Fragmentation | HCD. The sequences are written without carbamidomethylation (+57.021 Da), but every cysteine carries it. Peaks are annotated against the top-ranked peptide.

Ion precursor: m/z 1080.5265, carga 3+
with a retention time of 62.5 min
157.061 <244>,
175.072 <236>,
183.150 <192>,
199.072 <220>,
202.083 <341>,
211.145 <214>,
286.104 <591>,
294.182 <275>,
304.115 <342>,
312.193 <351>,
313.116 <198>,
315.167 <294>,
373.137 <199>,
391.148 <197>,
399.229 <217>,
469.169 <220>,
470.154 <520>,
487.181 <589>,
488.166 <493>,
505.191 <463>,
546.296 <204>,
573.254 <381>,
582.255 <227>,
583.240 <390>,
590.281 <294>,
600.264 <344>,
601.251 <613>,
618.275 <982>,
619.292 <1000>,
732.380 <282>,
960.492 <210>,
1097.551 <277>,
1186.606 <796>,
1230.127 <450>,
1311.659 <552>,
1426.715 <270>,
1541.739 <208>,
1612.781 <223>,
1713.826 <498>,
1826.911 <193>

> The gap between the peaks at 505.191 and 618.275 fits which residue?
Difference 113.084, in line with leucine or isoleucine (L/I) (residue mass 113.084).

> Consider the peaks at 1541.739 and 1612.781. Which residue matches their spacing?
The separation is 71.042, consistent with alanine (A) at residue mass 71.037.

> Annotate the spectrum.
619.292 is y(5); 732.380 is y(6) +I; 960.492 is y(8) +DI; 1097.551 is y(9) +H; 1426.715 is y(12) +SEL; 1541.739 is y(13) +D; 1612.781 is y(14) +A; 1713.826 is y(15) +T; 1826.911 is y(16) +I; 1186.606 is y(21)^2; 1230.127 is y(22)^2 +S; 1311.659 is y(23)^2 +Y; 175.072 is b(2) +SS; 304.115 is b(3) +E; 391.148 is b(4) +S; 505.191 is b(5) +N; 618.275 is b(6) +I; 157.061 is b(2)-18; 286.104 is b(3)-18; 373.137 is b(4)-18; 487.181 is b(5)-18; 488.166 is b(5)-17; 600.264 is b(6)-18; 601.251 is b(6)-17; 590.281 is a(6); 183.150 is int. PL-28; 202.083 is int. SN; 211.145 is int. PL; 294.182 is int. PLT-18; 312.193 is int. PLT; 315.167 is int. SNI; 546.296 is int. PLTSF

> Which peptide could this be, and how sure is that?
1. SSESNIYSPLTSFITADSELHDIIKDLED (prob. 99%)